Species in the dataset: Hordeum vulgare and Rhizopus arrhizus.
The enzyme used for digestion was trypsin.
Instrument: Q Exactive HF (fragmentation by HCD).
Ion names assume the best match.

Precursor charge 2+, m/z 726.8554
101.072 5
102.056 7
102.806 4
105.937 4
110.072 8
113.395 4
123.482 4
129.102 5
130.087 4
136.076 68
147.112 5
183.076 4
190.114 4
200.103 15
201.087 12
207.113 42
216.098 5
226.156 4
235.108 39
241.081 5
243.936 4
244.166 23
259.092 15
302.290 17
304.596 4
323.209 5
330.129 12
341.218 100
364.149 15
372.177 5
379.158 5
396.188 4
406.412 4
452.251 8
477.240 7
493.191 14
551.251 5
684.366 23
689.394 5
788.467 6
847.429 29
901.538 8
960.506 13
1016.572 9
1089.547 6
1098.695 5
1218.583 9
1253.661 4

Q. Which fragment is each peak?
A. 147.112 -> y(1) +K; 244.166 -> y(2) +P; 341.218 -> y(3) +P; 684.366 -> y(6) +SQQ; 847.429 -> y(7) +Y; 960.506 -> y(8) +I; 1089.547 -> y(9) +E; 235.108 -> b(2) +YA; 364.149 -> b(3) +E; 493.191 -> b(4) +E; 129.102 -> y(1)-H2O; 130.087 -> y(1)-NH3; 226.156 -> y(2)-H2O; 323.209 -> y(3)-H2O; 452.251 -> y(4)-NH3; 207.113 -> a(2); 183.076 -> AE-H2O internal; 201.087 -> AE internal; 216.098 -> SQ internal; 241.081 -> EE-H2O internal; 259.092 -> EE internal; 330.129 -> AEE internal; 372.177 -> EEI internal; 379.158 -> YSQ internal; 101.072 -> immonium Q; 102.056 -> immonium E; 136.076 -> immonium Y

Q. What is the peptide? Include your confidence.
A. YAEEIYSQQPPK [very high, 99%]

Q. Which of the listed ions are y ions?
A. y1, y2, y3, y6, y7, y8 and y9.

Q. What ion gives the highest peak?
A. The identity of the m/z 341.218 peak is y(3): the last 3 residues (PPK), charge 1+.